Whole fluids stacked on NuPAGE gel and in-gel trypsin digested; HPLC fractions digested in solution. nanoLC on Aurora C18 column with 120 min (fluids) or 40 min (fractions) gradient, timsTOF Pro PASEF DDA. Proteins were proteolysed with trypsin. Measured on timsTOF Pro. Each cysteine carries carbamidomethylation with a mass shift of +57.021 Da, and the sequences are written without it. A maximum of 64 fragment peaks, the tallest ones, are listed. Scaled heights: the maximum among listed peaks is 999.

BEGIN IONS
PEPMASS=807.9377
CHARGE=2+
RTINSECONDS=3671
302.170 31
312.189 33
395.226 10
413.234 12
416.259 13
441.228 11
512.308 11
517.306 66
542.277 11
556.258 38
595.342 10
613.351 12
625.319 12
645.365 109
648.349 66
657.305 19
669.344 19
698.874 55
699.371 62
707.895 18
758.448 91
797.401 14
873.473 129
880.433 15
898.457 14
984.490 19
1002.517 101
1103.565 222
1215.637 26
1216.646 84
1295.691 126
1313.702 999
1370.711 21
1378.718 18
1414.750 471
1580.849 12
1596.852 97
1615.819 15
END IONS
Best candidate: TVTPLTEDLQTQIR
Match probability: 99%
PTMs: none
Formula: C69H119N19O25
Calculated monoisotopic mass: 1613.8625 Da
Mass error: -1.0 ppm
Intensity explained: 89%
Bond coverage: 10 of 13
Observed mass: 1613.861 Da
Peaks accounted for: 1313.702 y11, 1414.750 y12, 1103.565 y9, 873.473 y7, 1295.691 y11-H2O, 645.365 y5, 1002.517 y8, 758.448 y6, 1216.646 y10, 648.349 y11-H2O²⁺, 517.306 y4, 699.371 y12-NH3²⁺, 698.874 y12-H2O²⁺, 556.258 internal-PLTED, 312.189 internal-TPL, 302.170 b3, 669.344 internal-PLTEDL, 416.259 y3, 613.351 b6, 512.308 b5, 595.342 b6-H2O